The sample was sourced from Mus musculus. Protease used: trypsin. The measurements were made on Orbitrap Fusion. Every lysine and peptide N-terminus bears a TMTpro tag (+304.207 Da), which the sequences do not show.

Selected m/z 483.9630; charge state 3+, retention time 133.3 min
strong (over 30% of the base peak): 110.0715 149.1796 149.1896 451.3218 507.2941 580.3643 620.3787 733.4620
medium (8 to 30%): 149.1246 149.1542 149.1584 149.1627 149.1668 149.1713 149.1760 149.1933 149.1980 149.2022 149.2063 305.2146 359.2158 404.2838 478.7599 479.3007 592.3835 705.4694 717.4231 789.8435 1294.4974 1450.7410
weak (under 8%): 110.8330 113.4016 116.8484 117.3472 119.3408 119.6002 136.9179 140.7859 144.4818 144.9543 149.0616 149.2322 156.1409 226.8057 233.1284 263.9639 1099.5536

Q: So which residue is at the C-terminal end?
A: The residue is lysine (K).

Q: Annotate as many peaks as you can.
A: 451.32 -> y(1)+ +K, 580.36 -> y(2)+ +E, 717.42 -> y(3)+ +H, 359.22 -> y(3)++, 404.28 -> b(1)+ +V, 507.29 -> b(2)+ +C, 620.38 -> b(3)+ +L, 733.46 -> b(4)+ +L, 479.30 -> a(2)+, 592.38 -> a(3)+, 705.47 -> a(4)+, 110.07 -> H immonium, 305.21 -> cleaved tag

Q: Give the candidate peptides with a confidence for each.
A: VCLLHEK [very strong, 98%]

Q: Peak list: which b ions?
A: b1, b2, b3 and b4.

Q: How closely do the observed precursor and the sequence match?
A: A theoretical m/z of 483.9630 puts the error at +0.1 ppm.

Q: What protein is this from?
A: Albumin (Alb, P07724), residues 484 to 490.